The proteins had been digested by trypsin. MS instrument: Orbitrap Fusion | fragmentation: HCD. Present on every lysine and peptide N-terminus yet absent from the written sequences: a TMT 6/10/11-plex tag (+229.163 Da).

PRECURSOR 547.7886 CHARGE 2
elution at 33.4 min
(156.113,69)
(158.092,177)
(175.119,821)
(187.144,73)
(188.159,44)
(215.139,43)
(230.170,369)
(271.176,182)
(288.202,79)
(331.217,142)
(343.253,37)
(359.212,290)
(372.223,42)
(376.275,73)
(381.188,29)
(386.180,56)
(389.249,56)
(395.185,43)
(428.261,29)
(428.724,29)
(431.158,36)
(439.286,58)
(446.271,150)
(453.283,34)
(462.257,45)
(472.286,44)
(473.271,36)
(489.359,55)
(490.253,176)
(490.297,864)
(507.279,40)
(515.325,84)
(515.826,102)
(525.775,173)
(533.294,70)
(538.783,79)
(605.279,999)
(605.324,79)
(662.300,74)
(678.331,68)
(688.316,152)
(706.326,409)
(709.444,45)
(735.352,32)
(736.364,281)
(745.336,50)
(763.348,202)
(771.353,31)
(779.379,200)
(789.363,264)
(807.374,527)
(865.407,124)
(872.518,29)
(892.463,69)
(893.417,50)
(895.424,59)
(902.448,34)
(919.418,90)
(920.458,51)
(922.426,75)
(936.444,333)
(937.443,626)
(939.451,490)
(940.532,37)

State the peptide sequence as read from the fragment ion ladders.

The neutral mass calculated from the precursor m/z 547.7886 and charge 2+ is 1093.563 Da.

y series, C-terminal end first, starting from the mass of water plus a proton (19.018):
y1 175.119: +156.101 = R
y2 288.202: +113.083 = L/I
y3 389.249: +101.047 = T
y4 490.297: +101.048 = T
y5 605.324: +115.027 = D
y6 736.364: +131.040 = M
The gap from the last y ion to the whole peptide (MH+) is 358.21, which corresponds to E with the terminal +229.16

The b ions, taken from the N-terminus, build up from a proton (1.007):
b1 359.212: +358.205 = E with the terminal +229.16
b2 490.253: +131.041 = M
b3 605.279: +115.026 = D
b4 706.326: +101.047 = T
b5 807.374: +101.048 = T
b6 920.458: +113.084 = L/I
Step from the last b ion to MH+ less water: 156.10 = R

Answer: the peptide is EMDTTLR, with calculated mass 1093.564 Da. The ladders do not distinguish L from I.

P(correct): 0.99
Explained peaks: 158.092 = y1-NH3+; 175.119 = y1+; 187.144 = internal TL-CO; 215.139 = internal TL; 230.170 = whole tag; 271.176 = y2-NH3+; 288.202 = y2+; 331.217 = a1+; 359.212 = b1+; 372.223 = y3-NH3+; 389.249 = y3+; 462.257 = a2+; 472.286 = y4-H2O+; 473.271 = y4-NH3+; 490.253 = b2+; 490.297 = y4+; 538.783 = prec-H2O++; 605.279 = b3+; 605.324 = y5+; 678.331 = a4+; 688.316 = b4-H2O+; 706.326 = b4+; 736.364 = y6+; 779.379 = a5+; 789.363 = b5-H2O+; 807.374 = b5+; 892.463 = a6+; 902.448 = b6-H2O+; 920.458 = b6+